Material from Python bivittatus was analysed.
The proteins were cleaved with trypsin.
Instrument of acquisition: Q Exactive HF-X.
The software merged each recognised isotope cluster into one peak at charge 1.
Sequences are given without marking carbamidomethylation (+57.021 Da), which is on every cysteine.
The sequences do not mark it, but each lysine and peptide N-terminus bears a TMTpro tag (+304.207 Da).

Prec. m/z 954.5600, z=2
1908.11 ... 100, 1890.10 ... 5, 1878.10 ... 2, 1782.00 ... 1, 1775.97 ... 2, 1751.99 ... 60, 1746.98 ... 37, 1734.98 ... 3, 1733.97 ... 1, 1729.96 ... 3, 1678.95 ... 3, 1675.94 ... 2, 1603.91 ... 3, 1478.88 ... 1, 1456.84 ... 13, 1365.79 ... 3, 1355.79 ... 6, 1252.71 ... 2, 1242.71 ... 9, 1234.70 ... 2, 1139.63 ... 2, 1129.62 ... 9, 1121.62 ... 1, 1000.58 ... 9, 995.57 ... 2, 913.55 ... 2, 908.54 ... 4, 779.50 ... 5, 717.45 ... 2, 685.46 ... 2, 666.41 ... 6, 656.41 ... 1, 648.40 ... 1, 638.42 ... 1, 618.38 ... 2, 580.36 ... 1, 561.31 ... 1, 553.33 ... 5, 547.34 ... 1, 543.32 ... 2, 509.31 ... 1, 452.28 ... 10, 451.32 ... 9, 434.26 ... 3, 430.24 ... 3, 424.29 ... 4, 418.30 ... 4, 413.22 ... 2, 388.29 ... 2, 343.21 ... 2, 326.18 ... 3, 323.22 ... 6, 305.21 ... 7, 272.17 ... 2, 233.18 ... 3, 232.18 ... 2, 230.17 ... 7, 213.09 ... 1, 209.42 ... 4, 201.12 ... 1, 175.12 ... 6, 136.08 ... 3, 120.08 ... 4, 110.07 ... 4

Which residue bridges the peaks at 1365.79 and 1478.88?
The residue mass of leucine or isoleucine (L/I) is 113.08, which matches the gap of 113.09.

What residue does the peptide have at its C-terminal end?
Arginine, written R.

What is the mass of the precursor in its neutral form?
Take the m/z, subtract 1.00728, multiply what remains by 2, and you get 1907.105 Da.

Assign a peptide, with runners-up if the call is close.
1. FTLLESGSLLISPAR	very high

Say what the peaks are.
prec at 1908.11, y_14 at 1456.84, b_1 at 452.28, y_12 at 1242.71, y_11 at 1129.62, y_10 at 1000.58, intact tag at 305.21, y_13 at 1355.79, y_1 at 175.12, b_3 at 666.41, b_2 at 553.33, b_4 at 779.50, a_1 at 424.29, immonium F at 120.08, b_5 at 908.54, b_10 at 1365.79, y_3-NH3 at 326.18, y_4 at 430.24, y_3 at 343.21, b_9-H2O at 1234.70, y_5 at 543.32, b_8 at 1139.63, b_6 at 995.57, b_9 at 1252.71, y_9 at 913.55, y_4-NH3 at 413.22, b_8-H2O at 1121.62, a_3 at 638.42, y_6 at 656.41, b_3-H2O at 648.40, b_11 at 1478.88

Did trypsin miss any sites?
No.

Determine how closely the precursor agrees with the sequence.
Error in ppm: +0.1 (calculated m/z 954.5599).

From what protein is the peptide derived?
Protein sidekick-2 isoform X1 (SDK2, A0A9F5MUD4), residues 378 to 392.

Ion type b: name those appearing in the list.
b1, b2, b3, b4, b5, b6, b8, b9, b10 and b11.